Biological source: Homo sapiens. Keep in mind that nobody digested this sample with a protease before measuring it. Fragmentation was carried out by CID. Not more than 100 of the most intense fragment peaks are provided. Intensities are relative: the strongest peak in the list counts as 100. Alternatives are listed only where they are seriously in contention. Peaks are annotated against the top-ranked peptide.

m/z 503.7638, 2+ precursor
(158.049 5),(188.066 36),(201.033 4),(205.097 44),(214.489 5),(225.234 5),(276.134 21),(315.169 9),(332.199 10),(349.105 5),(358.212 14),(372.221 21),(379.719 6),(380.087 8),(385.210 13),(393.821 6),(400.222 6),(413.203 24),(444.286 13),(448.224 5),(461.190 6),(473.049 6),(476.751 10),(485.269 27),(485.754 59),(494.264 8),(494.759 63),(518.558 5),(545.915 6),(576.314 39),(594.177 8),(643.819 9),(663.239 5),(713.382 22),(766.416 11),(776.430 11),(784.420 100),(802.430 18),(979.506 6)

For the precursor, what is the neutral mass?
That works out to 1005.513 Da: (m/z − 1.00728) × 2.

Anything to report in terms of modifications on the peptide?
No, none.

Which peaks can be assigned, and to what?
m/z 205.097: y1
m/z 276.134: y2
m/z 372.221: KTAA internal
m/z 413.203: b4-H2O
m/z 494.759: precursor-H2O²⁺
m/z 576.314: y5
m/z 713.382: b7-H2O
m/z 776.430: y7
m/z 784.420: b8-H2O
m/z 802.430: b8

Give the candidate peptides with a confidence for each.
ETTVKTAAW
ID confidence: confident, 99%

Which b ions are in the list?
b8.